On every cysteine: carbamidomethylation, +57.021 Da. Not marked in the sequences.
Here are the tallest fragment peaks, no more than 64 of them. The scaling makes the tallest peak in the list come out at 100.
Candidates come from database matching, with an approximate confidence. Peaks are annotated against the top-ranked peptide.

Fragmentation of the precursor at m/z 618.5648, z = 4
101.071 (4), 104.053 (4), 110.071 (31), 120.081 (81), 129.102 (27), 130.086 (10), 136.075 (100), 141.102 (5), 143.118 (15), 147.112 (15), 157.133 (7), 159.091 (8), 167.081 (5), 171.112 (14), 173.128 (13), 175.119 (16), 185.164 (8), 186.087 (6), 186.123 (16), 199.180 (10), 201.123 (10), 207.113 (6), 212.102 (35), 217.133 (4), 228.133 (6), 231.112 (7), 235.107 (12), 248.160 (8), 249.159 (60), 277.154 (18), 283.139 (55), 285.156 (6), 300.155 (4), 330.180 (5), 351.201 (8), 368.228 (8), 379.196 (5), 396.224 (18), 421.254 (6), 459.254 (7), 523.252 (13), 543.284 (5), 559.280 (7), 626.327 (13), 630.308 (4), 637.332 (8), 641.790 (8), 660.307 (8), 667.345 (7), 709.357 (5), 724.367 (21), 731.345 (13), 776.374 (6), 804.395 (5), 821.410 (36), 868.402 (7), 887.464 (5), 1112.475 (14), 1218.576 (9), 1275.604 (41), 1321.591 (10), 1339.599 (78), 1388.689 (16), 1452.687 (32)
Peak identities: 147.112: y1 +K, 248.160: y2 +T, 523.252: y5 +GAM[Oxidation], 660.307: y6 +H, 731.345: y7 +A, 868.402: y8 +H, 1112.475: y10 +DE, 641.790: y12²⁺ +GI, 1339.599: y13 +G, 1452.687: y14 +L, 776.374: y15²⁺ +V, 277.154: b2 +IY, 559.280: b5 +PNA, 129.102: y1-H2O, 130.086: y1-NH3, 459.254: y5-CH4SO, 667.345: y7-CH4SO, 1218.576: y12-CH4SO, 1275.604: y13-CH4SO, 1321.591: y13-H2O, 1388.689: y14-CH4SO, 249.159: a2, 143.118: internal LG-CO, 171.112: internal LG, 173.128: internal TV-CO, 186.087: internal NA, 201.123: internal TV, 212.102: internal PN, 228.133: internal LGG, 283.139: internal PNA, 396.224: internal PNAI, 104.053: imm. M, 110.071: imm. H, 120.081: imm. F, 136.075: imm. Y
Proposed peptides: {"IYPNAIFTVLGGIDEHAHGAM[Oxidation]TK": 0.99}
Modified residues: oxidation on M21
Error: -0.6 ppm
Intensity explained: 76%
Bonds covered: 13 of 22
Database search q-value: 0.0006
Observed mass: 2470.230 Da

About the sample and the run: The protein sample was treated with trypsin for digestion. Spectrometer: Q Exactive. Fragment m/z values are singly charged equivalents where a charge could be assigned, and as recorded otherwise.